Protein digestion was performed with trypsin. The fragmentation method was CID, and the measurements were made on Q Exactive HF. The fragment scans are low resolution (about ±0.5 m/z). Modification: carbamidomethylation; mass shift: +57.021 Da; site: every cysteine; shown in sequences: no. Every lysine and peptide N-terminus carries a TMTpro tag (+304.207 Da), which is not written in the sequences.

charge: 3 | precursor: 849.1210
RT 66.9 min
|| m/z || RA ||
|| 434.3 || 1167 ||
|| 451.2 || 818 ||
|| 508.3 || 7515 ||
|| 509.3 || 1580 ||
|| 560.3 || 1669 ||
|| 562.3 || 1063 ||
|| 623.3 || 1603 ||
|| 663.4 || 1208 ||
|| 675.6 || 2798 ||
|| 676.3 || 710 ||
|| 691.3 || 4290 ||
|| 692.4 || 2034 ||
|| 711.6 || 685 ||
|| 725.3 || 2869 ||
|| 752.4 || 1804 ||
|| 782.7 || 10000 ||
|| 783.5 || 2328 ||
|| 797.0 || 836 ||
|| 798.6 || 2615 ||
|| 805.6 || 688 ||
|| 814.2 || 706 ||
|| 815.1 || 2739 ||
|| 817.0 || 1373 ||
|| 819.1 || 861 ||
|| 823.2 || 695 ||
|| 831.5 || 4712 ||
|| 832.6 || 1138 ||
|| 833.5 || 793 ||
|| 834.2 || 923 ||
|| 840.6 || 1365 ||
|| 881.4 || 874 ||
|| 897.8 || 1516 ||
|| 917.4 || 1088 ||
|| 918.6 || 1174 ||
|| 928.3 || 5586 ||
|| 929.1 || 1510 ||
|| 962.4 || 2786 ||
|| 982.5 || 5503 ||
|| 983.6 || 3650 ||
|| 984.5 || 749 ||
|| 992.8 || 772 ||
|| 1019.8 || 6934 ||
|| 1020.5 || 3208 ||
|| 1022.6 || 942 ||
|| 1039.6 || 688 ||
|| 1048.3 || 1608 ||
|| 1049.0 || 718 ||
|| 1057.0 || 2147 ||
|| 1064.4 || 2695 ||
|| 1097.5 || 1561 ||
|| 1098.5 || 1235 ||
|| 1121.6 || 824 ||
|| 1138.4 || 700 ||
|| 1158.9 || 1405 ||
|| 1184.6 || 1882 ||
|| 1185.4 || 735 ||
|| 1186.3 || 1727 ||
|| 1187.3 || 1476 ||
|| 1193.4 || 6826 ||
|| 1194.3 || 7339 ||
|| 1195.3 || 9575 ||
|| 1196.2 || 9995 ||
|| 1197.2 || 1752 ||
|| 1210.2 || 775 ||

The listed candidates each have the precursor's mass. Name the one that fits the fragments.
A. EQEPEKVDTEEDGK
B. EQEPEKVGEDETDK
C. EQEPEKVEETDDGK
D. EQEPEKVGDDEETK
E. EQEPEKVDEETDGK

A - EQEPEKVDTEEDGK. Matched b and y fragment ions: 24 for A, 14 for B, 18 for C, 14 for D and 20 for E.

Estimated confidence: confident
Annotated peaks: 434.3 = b1 or y1-NH3, 451.2 = y1, 508.3 = y2, 509.3 = y2 13C, 562.3 = b2, 623.3 = y3, 663.4 = a3, 675.6 = b6^2, 691.3 = b3, 692.4 = b3 13C, 752.4 = y4, 782.7 = b8^2, 815.1 = y9^2, 881.4 = y5, 897.8 = b10^2, 917.4 = b5, 928.3 = y11^2, 982.5 = y6, 983.6 = y6 13C, 992.8 = y12^2, 1019.8 = b12^2, 1048.3 = b13^2 or y13-NH3^2, 1057.0 = y13^2, 1097.5 = y7, 1098.5 = y7 13C